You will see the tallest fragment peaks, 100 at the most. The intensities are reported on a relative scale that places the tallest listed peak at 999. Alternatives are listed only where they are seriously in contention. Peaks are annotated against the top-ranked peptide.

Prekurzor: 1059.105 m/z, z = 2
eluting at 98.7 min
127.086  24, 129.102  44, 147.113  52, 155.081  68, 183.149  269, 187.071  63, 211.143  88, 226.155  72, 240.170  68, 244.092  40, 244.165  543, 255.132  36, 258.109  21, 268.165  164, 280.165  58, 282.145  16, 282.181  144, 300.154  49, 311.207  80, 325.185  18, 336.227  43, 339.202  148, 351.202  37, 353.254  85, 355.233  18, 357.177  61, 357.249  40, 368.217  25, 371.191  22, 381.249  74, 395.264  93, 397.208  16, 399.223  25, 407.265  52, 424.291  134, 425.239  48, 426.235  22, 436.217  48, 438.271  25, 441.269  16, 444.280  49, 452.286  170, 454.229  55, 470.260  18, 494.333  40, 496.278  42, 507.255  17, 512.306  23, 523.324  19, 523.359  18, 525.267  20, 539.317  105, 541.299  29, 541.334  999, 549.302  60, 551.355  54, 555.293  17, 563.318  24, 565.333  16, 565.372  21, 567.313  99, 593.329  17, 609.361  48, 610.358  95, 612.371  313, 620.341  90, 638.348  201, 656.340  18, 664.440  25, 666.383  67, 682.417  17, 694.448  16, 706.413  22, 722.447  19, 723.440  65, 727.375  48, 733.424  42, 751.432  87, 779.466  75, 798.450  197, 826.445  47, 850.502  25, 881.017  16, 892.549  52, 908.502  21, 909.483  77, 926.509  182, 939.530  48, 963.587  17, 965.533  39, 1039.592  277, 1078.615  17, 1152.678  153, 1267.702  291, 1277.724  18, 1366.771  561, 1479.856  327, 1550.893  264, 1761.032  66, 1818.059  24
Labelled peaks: 147.11 is y1 +K, 244.17 is y2 +P, 357.25 is y3 +L, 444.28 is y4 +S, 541.33 is y5 +P, 612.37 is y6 +A, 798.45 is y7 +W, 926.51 is y8 +Q, 1039.59 is y9 +I, 1152.68 is y10 +I, 1267.70 is y11 +D, 1366.77 is y12 +V, 1479.86 is y13 +I, 1550.89 is y14 +A, 1761.03 is y16 +PI, 881.02 is y16^2+, 1818.06 is y17 +G, 187.07 is b2 +GE, 300.15 is b3 +I, 357.18 is b4 +G, 454.23 is b5 +P, 567.31 is b6 +I, 638.35 is b7 +A, 751.43 is b8 +I, 850.50 is b9 +V, 965.53 is b10 +D, 1078.62 is b11 +I, 129.10 is y1-H2O, 226.16 is y2-H2O, 523.32 is y5-H2O, 908.50 is y8-H2O, 909.48 is y8-NH3, 282.15 is b3-H2O, 436.22 is b5-H2O, 549.30 is b6-H2O, 620.34 is b7-H2O, 733.42 is b8-H2O, 426.24 is a5, 539.32 is a6, 610.36 is a7, 723.44 is a8, 127.09 is int. GP-CO, 155.08 is int. GP, 183.15 is int. PI-CO, 211.14 is int. PI, 268.17 is int. IGP, 282.18 is int. PIA, 339.20 is int. GPIA, 355.23 is int. IIQ, 381.25 is int. IGPI, 395.26 is int. PIAI, 397.21 is int. EIGP, 399.22 is int. AIVD, 441.27 is int. IVDI, 470.26 is int. DIIQ, 494.33 is int. PIAIV, 609.36 is int. PIAIVD
Assignment: GEIGPIAIVDIIQWAPSLPK
Match confidence: almost certain
PTMs: none
Elemental formula: C100H161N23O27
Theoretical neutral mass: 2116.1932 Da
Matched intensity: 80%
Cleavages seen: 18 of 19
Species: Candidatus Thiodictyon
Neutral mass: 2116.195 Da
Order not shown by the fragments: G1-E2

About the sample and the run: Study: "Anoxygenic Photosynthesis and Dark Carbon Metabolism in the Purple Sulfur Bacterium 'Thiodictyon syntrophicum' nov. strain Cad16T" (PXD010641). Sample: Candidatus Thiodictyon syntrophicum str. Cad16. Experimental condition: strain: Cad16T; genome: GCA_002813775.1; material: cells from in situ dialysis bag culture; medium: autotrophic Pfennig's medium II; setting: Lake Cadagno chemocline, in situ. Peptides were produced with trypsin as the protease. MS2 spectra: HCD, acquired on Q Exactive.